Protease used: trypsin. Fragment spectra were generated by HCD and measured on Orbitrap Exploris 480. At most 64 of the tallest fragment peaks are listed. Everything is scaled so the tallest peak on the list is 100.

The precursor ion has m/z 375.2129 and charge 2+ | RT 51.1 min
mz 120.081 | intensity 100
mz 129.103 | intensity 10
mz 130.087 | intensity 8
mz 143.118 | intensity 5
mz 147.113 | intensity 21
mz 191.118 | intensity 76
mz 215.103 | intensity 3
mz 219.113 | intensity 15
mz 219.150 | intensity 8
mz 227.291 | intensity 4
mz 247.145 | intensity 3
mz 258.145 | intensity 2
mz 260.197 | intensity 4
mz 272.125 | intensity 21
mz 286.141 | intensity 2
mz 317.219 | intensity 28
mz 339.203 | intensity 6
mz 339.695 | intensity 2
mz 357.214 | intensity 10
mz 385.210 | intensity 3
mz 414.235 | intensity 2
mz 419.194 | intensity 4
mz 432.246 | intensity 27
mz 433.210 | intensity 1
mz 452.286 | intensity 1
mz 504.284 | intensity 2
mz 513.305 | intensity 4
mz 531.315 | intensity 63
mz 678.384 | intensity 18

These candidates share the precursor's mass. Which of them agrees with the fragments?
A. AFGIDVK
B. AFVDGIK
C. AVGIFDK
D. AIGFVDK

Option B. Matched b and y fragment ions: 5 for A, 9 for B, 3 for C and 3 for D.

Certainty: secure, 99%
Marked peaks:
120.081,immonium F
129.103,y1-H2O
130.087,y1-NH3
147.113,y1
191.118,a2
215.103,internal VD
219.113,b2
219.150,internal FV-CO
247.145,internal FV
260.197,y2
272.125,internal VDG
286.141,internal DGI
317.219,y3
339.695,y6++
385.210,internal VDGI
414.235,y4-H2O
419.194,internal FVDG
432.246,y4
433.210,b4
513.305,y5-H2O
531.315,y5
678.384,y6